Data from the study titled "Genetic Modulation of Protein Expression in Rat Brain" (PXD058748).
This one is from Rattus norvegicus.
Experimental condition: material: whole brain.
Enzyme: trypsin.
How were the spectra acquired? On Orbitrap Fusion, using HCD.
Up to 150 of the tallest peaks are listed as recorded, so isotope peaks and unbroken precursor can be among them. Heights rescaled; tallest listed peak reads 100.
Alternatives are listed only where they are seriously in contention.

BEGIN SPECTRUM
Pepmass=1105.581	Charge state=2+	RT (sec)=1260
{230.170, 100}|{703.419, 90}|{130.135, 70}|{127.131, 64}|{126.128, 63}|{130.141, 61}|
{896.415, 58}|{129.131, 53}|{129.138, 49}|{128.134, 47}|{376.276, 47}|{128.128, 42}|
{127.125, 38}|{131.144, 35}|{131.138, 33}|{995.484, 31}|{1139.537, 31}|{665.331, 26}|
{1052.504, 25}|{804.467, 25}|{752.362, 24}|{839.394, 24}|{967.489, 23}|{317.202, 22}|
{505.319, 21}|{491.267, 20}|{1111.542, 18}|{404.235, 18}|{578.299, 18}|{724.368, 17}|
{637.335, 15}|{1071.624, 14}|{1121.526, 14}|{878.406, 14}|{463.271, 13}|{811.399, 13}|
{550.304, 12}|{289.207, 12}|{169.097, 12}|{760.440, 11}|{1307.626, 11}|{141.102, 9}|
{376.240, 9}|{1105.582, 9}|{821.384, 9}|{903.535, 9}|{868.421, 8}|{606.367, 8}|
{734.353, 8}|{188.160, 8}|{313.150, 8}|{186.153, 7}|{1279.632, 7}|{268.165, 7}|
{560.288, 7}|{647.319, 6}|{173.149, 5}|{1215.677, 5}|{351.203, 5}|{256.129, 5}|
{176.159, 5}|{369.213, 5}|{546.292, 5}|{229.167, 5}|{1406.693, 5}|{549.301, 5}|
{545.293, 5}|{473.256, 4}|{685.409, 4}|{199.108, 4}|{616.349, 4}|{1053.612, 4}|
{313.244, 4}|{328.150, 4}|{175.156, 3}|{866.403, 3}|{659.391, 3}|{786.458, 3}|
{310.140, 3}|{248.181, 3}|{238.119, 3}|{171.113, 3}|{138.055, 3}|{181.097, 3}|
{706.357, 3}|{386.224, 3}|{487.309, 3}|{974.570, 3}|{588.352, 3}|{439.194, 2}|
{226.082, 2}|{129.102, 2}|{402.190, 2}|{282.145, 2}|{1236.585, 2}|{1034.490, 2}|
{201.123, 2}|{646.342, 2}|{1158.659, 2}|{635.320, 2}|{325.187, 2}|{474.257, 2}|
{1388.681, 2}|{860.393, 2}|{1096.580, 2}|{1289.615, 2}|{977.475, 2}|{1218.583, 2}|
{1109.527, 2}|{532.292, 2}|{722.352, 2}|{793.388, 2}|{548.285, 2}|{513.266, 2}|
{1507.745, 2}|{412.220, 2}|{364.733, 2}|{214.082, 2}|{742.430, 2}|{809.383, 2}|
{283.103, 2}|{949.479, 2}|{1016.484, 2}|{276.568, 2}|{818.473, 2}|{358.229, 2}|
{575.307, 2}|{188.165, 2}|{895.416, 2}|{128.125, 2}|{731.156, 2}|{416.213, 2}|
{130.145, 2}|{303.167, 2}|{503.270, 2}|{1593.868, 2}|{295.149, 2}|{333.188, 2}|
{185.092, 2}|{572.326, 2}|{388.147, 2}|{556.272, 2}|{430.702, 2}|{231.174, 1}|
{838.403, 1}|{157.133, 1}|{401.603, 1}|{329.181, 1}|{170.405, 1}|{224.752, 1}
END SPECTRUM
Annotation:
mz,ion
376.276,y(1) +K(tmt)
505.319,y(2) +E
606.367,y(3) +T
703.419,y(4) +P
804.467,y(5) +T
903.535,y(6) +V
974.570,y(7) +A
1071.624,y(8) +P
1158.659,y(9) +S
1215.677,y(10) +G
317.202,b(1) +(tmt)-S
404.235,b(2) +S
491.267,b(3) +S
578.299,b(4) +S
665.331,b(5) +S
752.362,b(6) +S
839.394,b(7) +S
896.415,b(8) +G
995.484,b(9) +V
1052.504,b(10) +G
1139.537,b(11) +S
1236.585,b(12) +P
1307.626,b(13) +A
1406.693,b(14) +V
1507.745,b(15) +T
487.309,y(2)-H2O
588.352,y(3)-H2O
685.409,y(4)-H2O
786.458,y(5)-H2O
1053.612,y(8)-H2O
386.224,b(2)-H2O
473.256,b(3)-H2O
560.288,b(4)-H2O
647.319,b(5)-H2O
734.353,b(6)-H2O
821.384,b(7)-H2O
878.406,b(8)-H2O
977.475,b(9)-H2O
1034.490,b(10)-H2O
1121.526,b(11)-H2O
1218.583,b(12)-H2O
1289.615,b(13)-H2O
1388.681,b(14)-H2O
289.207,a(1)
376.240,a(2)
463.271,a(3)
550.304,a(4)
637.335,a(5)
724.368,a(6)
811.399,a(7)
868.421,a(8)
967.489,a(9)
1111.542,a(11)
1279.632,a(13)
1096.580,prec-H2O++
1105.582,prec++
141.102,internal PA-CO
169.097,internal PA
171.113,internal AV
181.097,internal TP-H2O
185.092,internal SP
199.108,internal TP
201.123,internal VT
238.119,internal SPA-H2O
256.129,internal SPA
268.165,internal PAV
310.140,internal PTE-H2O
313.150,internal GSPA
328.150,internal PTE
369.213,internal PAVT
230.170,cleaved tag
126.128,reporter
127.125,reporter
127.131,reporter
128.125,reporter
128.128,reporter
128.134,reporter
129.131,reporter
129.138,reporter
130.135,reporter
130.141,reporter
130.145,reporter
131.138,reporter
131.144,reporter
231.174,cleaved tag M+1
474.257,b(3)-H2O M+1
Best candidate: (tmt)-SSSSSSSGVGSPAVTPTEK(tmt)
Posterior probability: 0.99
Mods: a TMT 6/10/11-plex tag on the N-terminus and a TMT 6/10/11-plex tag on K19
Chemical formula: C86[13C]8H158N22[15N]2O36
Matched intensity: 90%
Bonds covered: 18 of 18
Protein match: SLIT-ROBO Rho GTPase activating protein 3 (Srgap3, A0A8I6GHT9)
Protein positions: 1073-1091
Species: Rattus norvegicus
Precursor neutral mass: 2209.147 Da
Order not fixed by the main ion series: none